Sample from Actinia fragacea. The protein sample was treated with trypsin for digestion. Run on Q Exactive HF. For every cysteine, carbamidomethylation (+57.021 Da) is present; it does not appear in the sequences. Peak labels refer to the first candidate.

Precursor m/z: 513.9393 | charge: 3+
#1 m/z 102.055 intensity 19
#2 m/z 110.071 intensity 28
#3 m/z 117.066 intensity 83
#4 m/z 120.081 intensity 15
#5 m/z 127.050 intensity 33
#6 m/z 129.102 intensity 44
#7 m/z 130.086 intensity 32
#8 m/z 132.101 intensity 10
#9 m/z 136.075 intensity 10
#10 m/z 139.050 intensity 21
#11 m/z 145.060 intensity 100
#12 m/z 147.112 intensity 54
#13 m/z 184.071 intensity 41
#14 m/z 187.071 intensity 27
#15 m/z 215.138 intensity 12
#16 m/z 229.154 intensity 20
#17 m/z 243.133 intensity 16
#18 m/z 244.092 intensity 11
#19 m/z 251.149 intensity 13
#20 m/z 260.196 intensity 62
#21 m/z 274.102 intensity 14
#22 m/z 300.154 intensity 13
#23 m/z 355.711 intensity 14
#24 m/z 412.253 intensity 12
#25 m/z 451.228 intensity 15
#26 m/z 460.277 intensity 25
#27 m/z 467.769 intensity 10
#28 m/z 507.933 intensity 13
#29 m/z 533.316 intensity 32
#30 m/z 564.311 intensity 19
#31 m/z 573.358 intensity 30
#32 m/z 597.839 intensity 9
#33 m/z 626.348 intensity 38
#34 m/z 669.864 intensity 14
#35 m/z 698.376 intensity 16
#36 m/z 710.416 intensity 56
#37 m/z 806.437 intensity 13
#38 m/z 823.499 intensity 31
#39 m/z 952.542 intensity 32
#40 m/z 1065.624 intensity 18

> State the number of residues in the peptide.
15 residues long.

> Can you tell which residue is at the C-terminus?
K, lysine.

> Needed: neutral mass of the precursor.
Applying (m/z − 1.00728) × 3 yields 1538.796 Da.

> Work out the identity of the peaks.
147.112 -> y1 +K | 260.196 -> y2 +I | 460.277 -> y4 +AE | 573.358 -> y5 +L | 710.416 -> y6 +H | 355.711 -> y6^2 | 823.499 -> y7 +I | 412.253 -> y7^2 | 952.542 -> y8 +E | 1065.624 -> y9 +L | 533.316 -> y9^2 | 597.839 -> y10^2 +E | 626.348 -> y11^2 +G | 669.864 -> y12^2 +S | 698.376 -> y13^2 +G | 145.060 -> b2 +GS | 129.102 -> y1-H2O | 130.086 -> y1-NH3 | 467.769 -> y8-H2O^2 | 127.050 -> b2-H2O | 184.071 -> b3-H2O | 117.066 -> a2 | 507.933 -> parent-H2O^3 | 187.071 -> internal-GE | 215.138 -> internal-EL-CO | 243.133 -> internal-EL | 251.149 -> internal-IH | 274.102 -> internal-SGE | 300.154 -> internal-GEL | 451.228 -> internal-HLAE | 102.055 -> E immonium | 110.071 -> H immonium

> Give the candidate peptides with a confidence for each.
1. GSGSGELEIHLAEIK: very strong

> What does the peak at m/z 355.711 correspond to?
The peak at m/z 355.711 comes from y6^2, that is, the last 6 residues (HLAEIK), charge 2+.

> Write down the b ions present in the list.
b2.

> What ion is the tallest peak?
You are looking at b2 at m/z 145.060, which corresponds to the first 2 residues (GS), charge 1+.